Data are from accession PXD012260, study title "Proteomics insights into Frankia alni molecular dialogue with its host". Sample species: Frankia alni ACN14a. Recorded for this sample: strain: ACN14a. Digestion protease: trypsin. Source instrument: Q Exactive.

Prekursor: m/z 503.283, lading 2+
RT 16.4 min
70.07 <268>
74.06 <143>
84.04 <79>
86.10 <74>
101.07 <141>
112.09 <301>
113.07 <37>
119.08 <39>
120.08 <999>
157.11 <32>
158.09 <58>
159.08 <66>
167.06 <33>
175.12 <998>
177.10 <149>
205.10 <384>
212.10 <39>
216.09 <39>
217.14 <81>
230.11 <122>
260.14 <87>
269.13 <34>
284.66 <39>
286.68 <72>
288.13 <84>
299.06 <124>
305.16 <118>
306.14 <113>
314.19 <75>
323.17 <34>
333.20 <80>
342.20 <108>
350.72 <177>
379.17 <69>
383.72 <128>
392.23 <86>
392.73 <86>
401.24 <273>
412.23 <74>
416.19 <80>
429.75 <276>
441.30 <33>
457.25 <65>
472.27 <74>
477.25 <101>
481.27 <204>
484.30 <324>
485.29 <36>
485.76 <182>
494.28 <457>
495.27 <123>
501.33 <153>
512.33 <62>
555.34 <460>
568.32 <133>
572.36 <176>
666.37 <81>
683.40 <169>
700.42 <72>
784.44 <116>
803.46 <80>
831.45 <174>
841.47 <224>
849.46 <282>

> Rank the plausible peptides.
- FGTQAGLRR - 99%

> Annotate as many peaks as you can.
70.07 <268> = ?
74.06 <143> = imm(T)
84.04 <79> = imm(Q-NH3)
86.10 <74> = imm(L/I)
101.07 <141> = imm(Q)
112.09 <301> = imm(R-NH3)
113.07 <37> = ?
119.08 <39> = ?
120.08 <999> = imm(F)
157.11 <32> = y_1-H2O
158.09 <58> = y_1-NH3
159.08 <66> = int GT
167.06 <33> = ?
175.12 <998> = y_1
177.10 <149> = a_2
205.10 <384> = b_2
212.10 <39> = int TQ-H2O
216.09 <39> = ?
217.14 <81> = ?
230.11 <122> = int TQ
260.14 <87> = ?
269.13 <34> = ?
284.66 <39> = ?
286.68 <72> = y_5++
288.13 <84> = b_3-H2O
299.06 <124> = ?
305.16 <118> = ?
306.14 <113> = b_3
314.19 <75> = y_2-NH3
323.17 <34> = ?
333.20 <80> = ?
342.20 <108> = y_6-NH3++
350.72 <177> = y_6++
379.17 <69> = ?
383.72 <128> = ?
392.23 <86> = y_7-H2O++
392.73 <86> = y_7-NH3++
401.24 <273> = y_7++
412.23 <74> = ?
416.19 <80> = b_4-H2O
429.75 <276> = y_8++
441.30 <33> = ?
457.25 <65> = ?
472.27 <74> = ?
477.25 <101> = ?
481.27 <204> = ?
484.30 <324> = y_4-NH3
485.29 <36> = ?
485.76 <182> = ?
494.28 <457> = p-H2O++
495.27 <123> = ?
501.33 <153> = y_4
512.33 <62> = ?
555.34 <460> = y_5-NH3
568.32 <133> = ?
572.36 <176> = y_5
666.37 <81> = ?
683.40 <169> = y_6-NH3
700.42 <72> = y_6
784.44 <116> = y_7-NH3
803.46 <80> = a_8
831.45 <174> = b_8
841.47 <224> = y_8-NH3
849.46 <282> = ?

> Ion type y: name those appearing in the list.
y1, y4, y5, y6, y7 and y8.

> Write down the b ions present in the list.
b2, b3 and b8.

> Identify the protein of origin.
Cytochrome bc1 complex cytochrome b subunit (qcrB, Q0RFJ4), residues 27 to 35.

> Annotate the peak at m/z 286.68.
For m/z 286.68, the assignment is y_5++: the last 5 residues (AGLRR), charge 2+.